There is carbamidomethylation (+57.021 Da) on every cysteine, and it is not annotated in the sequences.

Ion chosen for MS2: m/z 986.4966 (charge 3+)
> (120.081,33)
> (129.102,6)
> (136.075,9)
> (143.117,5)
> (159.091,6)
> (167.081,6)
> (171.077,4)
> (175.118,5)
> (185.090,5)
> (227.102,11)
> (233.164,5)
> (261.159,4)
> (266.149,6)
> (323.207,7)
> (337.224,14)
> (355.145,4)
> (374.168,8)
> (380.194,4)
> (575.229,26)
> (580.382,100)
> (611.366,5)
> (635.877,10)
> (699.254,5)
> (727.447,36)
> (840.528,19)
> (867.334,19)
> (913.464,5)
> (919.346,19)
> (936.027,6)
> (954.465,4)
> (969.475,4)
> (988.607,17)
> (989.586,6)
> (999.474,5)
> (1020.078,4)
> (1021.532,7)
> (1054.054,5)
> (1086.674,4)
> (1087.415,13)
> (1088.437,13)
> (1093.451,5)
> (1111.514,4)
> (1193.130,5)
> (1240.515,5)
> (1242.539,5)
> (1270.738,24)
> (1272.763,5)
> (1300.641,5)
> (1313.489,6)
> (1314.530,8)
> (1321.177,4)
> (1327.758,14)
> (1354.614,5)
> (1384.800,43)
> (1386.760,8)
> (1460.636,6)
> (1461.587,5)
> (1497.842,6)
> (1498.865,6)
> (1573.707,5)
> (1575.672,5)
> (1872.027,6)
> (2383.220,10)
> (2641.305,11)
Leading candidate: YGPPCPSCPAPEFLGGPSVFLFPPK[+14.0157]PK 35%; else another sequence or form 65%
Assigned peaks: 580.382 y5, 1384.800 y13, 727.447 y6, 120.081 imm F, 575.229 b5, 1270.738 y11, 919.346 b8, 840.528 y7, 1327.758 y12, 337.224 internal PPK[+14.0157], 1087.415 b10, 227.102 internal PE, 635.877 y11^2, 2383.220 y22, 136.075 imm Y, 374.168 internal PEF, 129.102 y1-H2O, 167.081 internal PS-H2O, 936.027 y17^2, 266.149 internal PAP, 1573.707 b14, 185.090 internal PS, 233.164 internal FL-CO, 355.145 internal PPC, 261.159 internal FL, 1086.674 y9, 1020.078 y19^2

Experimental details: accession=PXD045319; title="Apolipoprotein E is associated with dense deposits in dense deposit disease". The sample analysed here came from Homo sapiens. Sample details: material: laser-microdissected glomeruli (FFPE kidney biopsy). Proteolytic enzyme: trypsin.